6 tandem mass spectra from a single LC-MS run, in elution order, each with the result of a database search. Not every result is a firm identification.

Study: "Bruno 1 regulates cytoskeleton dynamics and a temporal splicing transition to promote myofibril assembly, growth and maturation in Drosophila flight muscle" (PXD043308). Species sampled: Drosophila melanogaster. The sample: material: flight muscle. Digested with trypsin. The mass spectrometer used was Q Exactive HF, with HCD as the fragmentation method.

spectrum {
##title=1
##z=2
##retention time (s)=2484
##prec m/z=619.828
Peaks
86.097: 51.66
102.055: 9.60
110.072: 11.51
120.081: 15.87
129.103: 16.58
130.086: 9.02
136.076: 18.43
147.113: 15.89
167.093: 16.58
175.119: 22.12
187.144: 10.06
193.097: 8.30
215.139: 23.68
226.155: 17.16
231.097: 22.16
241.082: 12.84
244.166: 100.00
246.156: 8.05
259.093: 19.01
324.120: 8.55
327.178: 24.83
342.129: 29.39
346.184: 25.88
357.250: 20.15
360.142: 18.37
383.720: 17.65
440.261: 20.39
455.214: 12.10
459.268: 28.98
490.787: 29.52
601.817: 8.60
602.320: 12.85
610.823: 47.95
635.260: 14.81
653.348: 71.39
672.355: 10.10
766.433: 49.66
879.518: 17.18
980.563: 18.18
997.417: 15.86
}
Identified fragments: 175.119 y1; 346.184 y3; 459.268 y4; 653.348 y5; 327.178 y5²⁺; 766.433 y6; 383.720 y6²⁺; 879.518 y7; 440.261 y7²⁺; 980.563 y8; 490.787 y8²⁺; 259.093 b2; 360.142 b3; 241.082 b2-H2O; 342.129 b3-H2O; 455.214 b4-H2O; 102.055 a1; 231.097 a2; 610.823 prec-H2O²⁺; 187.144 internal TL-CO; 215.139 internal TL; 86.097 imm. L/I; 110.072 imm. H
ID: EETLIH[Carbamidomethyl]IGNR
Match probability: 0.90
Close rivals: none
PTMs: carbamidomethylation on H6
Explained intensity: 65%
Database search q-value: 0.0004
Protein match: 2-oxoglutarate dehydrogenase, mitochondrial (Ogdh1, A8JNU6)
Protein's organism: Drosophila melanogaster

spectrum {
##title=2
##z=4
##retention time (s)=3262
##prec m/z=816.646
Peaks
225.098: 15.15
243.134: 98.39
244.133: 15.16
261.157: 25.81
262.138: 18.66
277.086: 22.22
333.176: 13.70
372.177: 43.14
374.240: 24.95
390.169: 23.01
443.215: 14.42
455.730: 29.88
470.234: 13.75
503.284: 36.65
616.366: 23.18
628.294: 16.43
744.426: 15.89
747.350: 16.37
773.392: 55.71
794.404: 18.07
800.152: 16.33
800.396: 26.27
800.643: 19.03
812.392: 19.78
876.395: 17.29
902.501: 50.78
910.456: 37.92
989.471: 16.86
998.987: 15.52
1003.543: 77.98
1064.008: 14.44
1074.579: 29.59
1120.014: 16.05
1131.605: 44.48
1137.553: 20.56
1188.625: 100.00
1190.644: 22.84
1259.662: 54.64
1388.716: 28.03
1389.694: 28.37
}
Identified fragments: 262.138 y2; 333.176 y3; 470.234 y4; 773.392 y7; 910.456 y8; 455.730 y8²⁺; 794.404 y14²⁺; 998.987 y18²⁺; 277.086 b2; 390.169 b3; 876.395 b7; 989.471 b8; 1120.014 b19²⁺; 244.133 y2-H2O; 812.392 b7-CH4SO
ID: M[Oxidation]EISHYVLFEGQSHHIAENIHGVFHADK picked at isotope +2
Match probability: 0.90
Close rivals: none
PTMs: oxidation on M1
Explained intensity: 28%
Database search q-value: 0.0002
Protein match: Stretchin-Mlck, isoform R (Strn-Mlck, A1ZA73)
Protein's organism: Drosophila melanogaster

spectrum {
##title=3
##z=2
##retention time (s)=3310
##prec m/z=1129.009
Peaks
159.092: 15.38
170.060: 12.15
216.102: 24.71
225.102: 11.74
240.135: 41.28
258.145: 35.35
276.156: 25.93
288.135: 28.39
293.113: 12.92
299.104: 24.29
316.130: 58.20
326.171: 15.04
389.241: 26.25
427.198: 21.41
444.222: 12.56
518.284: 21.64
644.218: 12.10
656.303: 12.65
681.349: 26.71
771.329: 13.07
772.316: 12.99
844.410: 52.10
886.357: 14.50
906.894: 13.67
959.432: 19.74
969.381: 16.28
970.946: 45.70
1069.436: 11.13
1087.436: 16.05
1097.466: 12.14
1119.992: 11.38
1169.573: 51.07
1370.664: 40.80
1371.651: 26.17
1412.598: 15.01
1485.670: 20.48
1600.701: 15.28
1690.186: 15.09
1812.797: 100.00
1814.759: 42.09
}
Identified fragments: 276.156 y2; 389.241 y3; 518.284 y4; 681.349 y5; 844.410 y6; 959.432 y7; 1169.573 y9; 1370.664 y12; 1485.670 y13; 1600.701 y14; 1812.797 y16; 906.894 y16²⁺; 970.946 y17²⁺; 316.130 b2; 444.222 b3; 656.303 b5; 771.329 b6; 886.357 b7; 1087.436 b10; 1412.598 b13; 258.145 y2-H2O; 427.198 b3-NH3; 1069.436 b10-H2O; 288.135 a2; 1119.992 prec-NH3²⁺; 293.113 internal YE; 326.171 internal PID; 159.092 imm. W
ID: WEKPDDDGGSPIDYYEIEK picked at isotope +1
Match probability: 0.99
Close rivals: none
PTMs: none
Explained intensity: 75%
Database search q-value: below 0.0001
Protein match: Bent, isoform F (bt, D1YSG0)
Protein's organism: Drosophila melanogaster

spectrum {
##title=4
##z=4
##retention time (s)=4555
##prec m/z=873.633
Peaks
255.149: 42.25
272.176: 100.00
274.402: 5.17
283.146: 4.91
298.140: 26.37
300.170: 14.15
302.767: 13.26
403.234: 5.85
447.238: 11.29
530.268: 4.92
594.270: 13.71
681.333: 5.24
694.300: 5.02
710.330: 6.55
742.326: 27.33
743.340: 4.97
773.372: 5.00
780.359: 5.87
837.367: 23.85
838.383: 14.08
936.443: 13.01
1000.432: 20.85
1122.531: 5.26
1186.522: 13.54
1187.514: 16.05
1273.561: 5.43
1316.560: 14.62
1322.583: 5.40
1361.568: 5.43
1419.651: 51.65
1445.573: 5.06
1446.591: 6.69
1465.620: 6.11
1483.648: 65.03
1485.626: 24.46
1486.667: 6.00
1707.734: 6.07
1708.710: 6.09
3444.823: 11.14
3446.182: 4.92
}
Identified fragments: 447.238 y3; 594.270 y4; 780.359 y5; 837.367 y6; 1000.432 y7; 1186.522 y8; 1483.648 y11; 742.326 y11²⁺; 300.170 b2; 530.268 y4-CH4SO; 773.372 y6-CH4SO; 1419.651 y11-CH4SO; 1465.620 y11-H2O; 710.330 y11-CH4SO²⁺; 272.176 a2; 298.140 internal PAE
ID: WIEFAPHVN[Deamidated]MDYDGSMIPAEWYGWM[Oxidation]HYK picked at isotope +1
Match probability: 0.55
Close rivals: WIEFAPHVNMDYDGSMIPAEWYGWM[Oxidation]HYK picked at isotope +2 - 0.35
Protein match: NADH dehydrogenase [ubiquinone] 1 alpha subcomplex subunit 12 (ND-B17.2, Q9VQD7)
Protein's organism: Drosophila melanogaster

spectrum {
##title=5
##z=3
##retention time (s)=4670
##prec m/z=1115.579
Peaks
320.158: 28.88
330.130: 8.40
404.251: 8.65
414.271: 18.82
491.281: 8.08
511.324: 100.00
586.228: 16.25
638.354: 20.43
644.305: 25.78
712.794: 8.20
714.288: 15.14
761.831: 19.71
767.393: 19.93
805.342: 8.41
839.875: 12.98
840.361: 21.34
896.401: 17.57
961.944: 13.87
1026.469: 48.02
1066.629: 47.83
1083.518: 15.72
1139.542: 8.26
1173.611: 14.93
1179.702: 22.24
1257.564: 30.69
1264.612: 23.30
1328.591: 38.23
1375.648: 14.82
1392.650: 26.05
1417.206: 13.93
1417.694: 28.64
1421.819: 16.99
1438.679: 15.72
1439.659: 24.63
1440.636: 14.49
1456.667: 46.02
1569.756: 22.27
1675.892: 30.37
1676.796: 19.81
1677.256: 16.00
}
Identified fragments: 414.271 y4; 511.324 y5; 1066.629 y10; 1179.702 y11; 1421.819 y13; 586.228 b5; 714.288 b7; 761.831 b15²⁺; 805.342 b16²⁺; 961.944 b19²⁺; 1026.469 b20²⁺; 1139.542 b22²⁺; 1417.206 b27²⁺; 839.875 b17-H2O²⁺; 896.401 b18-H2O²⁺
ID: AFDHDGAGSIEHADVSSILEILGQKLEPPAVK picked at isotope +1
Match probability: 0.90
Close rivals: none
PTMs: none
Explained intensity: 42%
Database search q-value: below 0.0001
Protein match: RH03361p (TpnC4, Q8SZM6)
Protein's organism: Drosophila melanogaster

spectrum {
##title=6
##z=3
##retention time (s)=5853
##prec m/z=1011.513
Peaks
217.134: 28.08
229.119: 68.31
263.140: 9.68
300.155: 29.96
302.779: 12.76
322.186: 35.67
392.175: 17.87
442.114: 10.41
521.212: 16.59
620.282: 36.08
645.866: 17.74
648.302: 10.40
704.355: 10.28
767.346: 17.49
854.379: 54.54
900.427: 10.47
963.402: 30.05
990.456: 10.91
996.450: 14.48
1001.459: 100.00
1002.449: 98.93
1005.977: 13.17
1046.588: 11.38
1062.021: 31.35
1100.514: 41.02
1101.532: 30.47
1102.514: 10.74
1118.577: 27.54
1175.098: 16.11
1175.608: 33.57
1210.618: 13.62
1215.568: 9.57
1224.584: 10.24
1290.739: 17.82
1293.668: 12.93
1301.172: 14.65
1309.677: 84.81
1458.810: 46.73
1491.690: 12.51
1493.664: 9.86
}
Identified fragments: 1062.021 y18²⁺; 1118.577 y19²⁺; 1175.098 y20²⁺; 1210.618 y21²⁺; 1309.677 y23²⁺; 229.119 b2; 300.155 b3; 1301.172 y23-NH3²⁺; 1175.608 y20²⁺ isotope
ID: DLAN[Deamidated]PTALLLSAVMMLRHMELNTYADK
Match probability: 0.80
Close rivals: DLANPTALLLSAVMMLRHMELNTYADK picked at isotope +1 - 0.10
Protein match: Probable isocitrate dehydrogenase [NAD] subunit alpha, mitochondrial (Idh3a, Q9VWH4)
Protein's organism: Drosophila melanogaster